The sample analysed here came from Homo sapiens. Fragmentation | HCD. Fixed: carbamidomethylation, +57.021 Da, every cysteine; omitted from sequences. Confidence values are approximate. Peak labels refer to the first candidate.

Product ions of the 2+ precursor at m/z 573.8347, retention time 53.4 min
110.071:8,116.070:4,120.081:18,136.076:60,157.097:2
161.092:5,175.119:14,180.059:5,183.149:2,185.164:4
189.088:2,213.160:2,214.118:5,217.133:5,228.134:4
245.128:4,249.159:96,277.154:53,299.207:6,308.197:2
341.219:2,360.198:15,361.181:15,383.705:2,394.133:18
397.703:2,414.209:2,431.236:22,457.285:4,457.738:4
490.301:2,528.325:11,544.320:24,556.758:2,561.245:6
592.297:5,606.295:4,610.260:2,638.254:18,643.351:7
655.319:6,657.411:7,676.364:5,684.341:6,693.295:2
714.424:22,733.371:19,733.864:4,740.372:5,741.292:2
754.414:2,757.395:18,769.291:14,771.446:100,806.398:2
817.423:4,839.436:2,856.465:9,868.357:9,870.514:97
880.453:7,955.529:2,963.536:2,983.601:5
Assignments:
175.119 y1+
360.198 y4+
431.236 y5+
544.320 y6+
714.424 y8+
771.446 y9+
870.514 y10+
983.601 y11+
277.154 b2+
414.209 y5-NH3+
754.414 y9-NH3+
249.159 a2+
157.097 int. VG
185.164 int. LV-CO
213.160 int. LV
214.118 int. VGG
228.134 int. GGL
341.219 int. GGLL
136.076 imm Y
Best candidate: YLVGGLLAGGAR
Conf.: confident
Modified residues: none
Mass error: -0.7 ppm
Intensity explained: 65%
Source protein: Kelch domain-containing protein 9 (KLHDC9, Q8NEP7)
Protein's organism: Homo sapiens
Observed mass: 1145.655 Da